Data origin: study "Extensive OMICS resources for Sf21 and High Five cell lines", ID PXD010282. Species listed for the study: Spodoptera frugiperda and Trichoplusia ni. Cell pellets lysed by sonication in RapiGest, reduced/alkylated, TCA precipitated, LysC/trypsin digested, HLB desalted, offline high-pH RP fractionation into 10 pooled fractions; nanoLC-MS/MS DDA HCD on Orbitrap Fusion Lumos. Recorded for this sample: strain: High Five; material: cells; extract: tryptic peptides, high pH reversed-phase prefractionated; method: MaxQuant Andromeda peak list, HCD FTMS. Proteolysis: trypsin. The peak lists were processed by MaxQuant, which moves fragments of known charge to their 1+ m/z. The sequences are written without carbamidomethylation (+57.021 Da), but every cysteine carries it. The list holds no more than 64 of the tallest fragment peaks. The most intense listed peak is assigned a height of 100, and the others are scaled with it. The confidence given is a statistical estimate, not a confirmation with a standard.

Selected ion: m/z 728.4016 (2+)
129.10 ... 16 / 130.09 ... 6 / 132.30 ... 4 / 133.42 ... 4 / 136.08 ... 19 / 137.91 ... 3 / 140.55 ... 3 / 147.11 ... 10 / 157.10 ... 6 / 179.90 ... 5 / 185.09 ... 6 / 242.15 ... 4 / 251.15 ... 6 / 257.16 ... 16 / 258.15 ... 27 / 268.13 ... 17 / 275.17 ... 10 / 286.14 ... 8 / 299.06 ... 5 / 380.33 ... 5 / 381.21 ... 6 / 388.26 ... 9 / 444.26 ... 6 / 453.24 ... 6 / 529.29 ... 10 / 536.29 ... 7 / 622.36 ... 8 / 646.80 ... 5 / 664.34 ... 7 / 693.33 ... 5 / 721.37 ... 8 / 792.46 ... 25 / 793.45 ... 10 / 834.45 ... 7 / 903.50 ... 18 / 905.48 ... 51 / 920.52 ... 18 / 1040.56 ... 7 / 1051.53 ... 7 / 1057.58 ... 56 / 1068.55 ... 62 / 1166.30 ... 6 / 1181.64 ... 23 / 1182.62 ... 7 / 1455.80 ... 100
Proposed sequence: SPTLHQGIAYLQK (confidence 0.99)
Mods: none; Precursor error: +0.3 ppm; Backbone bonds with an ion: 11 of 12; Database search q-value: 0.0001; Protein: Coronin (LOC113491793, A0A7E5V8Z5); Protein's organism: Trichoplusia ni; Neutral mass: 1454.789 Da
Identified fragments: y1 (147.11); y2 (275.17); y3 (388.26); y5 (622.36); y7 (792.46); y8 (920.52); y9 (1057.58); y9++ (529.29); b2 (185.09); b3 (286.14); b5 (536.29); b6 (664.34); b7 (721.37); b8 (834.45); b9 (905.48); b9++ (453.24); b10 (1068.55); b11 (1181.64); y1-H2O (129.10); y1-NH3 (130.09); y2-H2O (257.16); y8-NH3 (903.50); y9-NH3 (1040.56); b3-H2O (268.13); b4-H2O (381.21); b10-NH3 (1051.53); a2 (157.10); a3 (258.15); parent (1455.80); internal-LQ (242.15); internal-LH (251.15); imm Y (136.08)